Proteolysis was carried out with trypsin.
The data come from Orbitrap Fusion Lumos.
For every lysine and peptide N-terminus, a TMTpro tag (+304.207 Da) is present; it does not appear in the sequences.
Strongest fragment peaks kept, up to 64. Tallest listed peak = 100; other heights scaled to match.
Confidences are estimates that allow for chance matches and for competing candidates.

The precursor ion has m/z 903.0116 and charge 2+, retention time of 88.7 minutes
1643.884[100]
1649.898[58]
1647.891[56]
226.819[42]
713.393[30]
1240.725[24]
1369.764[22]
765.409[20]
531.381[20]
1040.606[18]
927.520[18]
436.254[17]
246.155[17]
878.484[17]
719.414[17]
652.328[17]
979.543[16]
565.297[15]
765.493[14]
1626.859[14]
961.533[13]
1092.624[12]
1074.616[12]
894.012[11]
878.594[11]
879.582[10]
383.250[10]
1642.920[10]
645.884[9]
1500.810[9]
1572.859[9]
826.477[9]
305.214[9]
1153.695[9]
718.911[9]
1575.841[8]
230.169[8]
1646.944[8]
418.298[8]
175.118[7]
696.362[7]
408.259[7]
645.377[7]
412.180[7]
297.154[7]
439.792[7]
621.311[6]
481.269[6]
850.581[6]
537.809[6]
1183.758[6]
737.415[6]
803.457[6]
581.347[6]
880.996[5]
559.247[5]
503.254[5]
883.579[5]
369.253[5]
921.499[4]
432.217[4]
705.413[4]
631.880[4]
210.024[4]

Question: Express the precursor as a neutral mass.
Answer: It comes to 1804.009 Da, via (m/z − 1.00728) × 2.

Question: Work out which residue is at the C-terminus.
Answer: Arginine, i.e. R.

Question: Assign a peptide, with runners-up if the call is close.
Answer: MESLLTLPLAGEAR (99%)

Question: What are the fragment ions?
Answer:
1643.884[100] [?]
1649.898[58] [?]
1647.891[56] [?]
226.819[42] [?]
713.393[30] [y7]
1240.725[24] [y12]
1369.764[22] [y13]
765.409[20] [b4]
531.381[20] [?]
1040.606[18] [y10]
927.520[18] [y9]
436.254[17] [b1]
246.155[17] [y2]
878.484[17] [b5]
719.414[17] [?]
652.328[17] [b3]
979.543[16] [b6]
565.297[15] [b2]
765.493[14] [?]
1626.859[14] [?]
961.533[13] [b6-H2O]
1092.624[12] [b7]
1074.616[12] [b7-H2O]
894.012[11] [precursor-H2O 2+]
878.594[11] [?]
879.582[10] [?]
383.250[10] [?]
1642.920[10] [?]
645.884[9] [?]
1500.810[9] [?]
1572.859[9] [?]
826.477[9] [y8]
305.214[9] [whole tag]
1153.695[9] [y11]
718.911[9] [?]
1575.841[8] [?]
230.169[8] [?]
1646.944[8] [?]
418.298[8] [?]
175.118[7] [y1]
696.362[7] [y7-NH3]
408.259[7] [a1]
645.377[7] [?]
412.180[7] [?]
297.154[7] [?]
439.792[7] [?]
621.311[6] [?]
481.269[6] [?]
850.581[6] [?]
537.809[6] [?]
1183.758[6] [?]
737.415[6] [a4]
803.457[6] [?]
581.347[6] [?]
880.996[5] [?]
559.247[5] [?]
503.254[5] [y5]
883.579[5] [?]
369.253[5] [?]
921.499[4] [?]
432.217[4] [y4]
705.413[4] [?]
631.880[4] [?]
210.024[4] [?]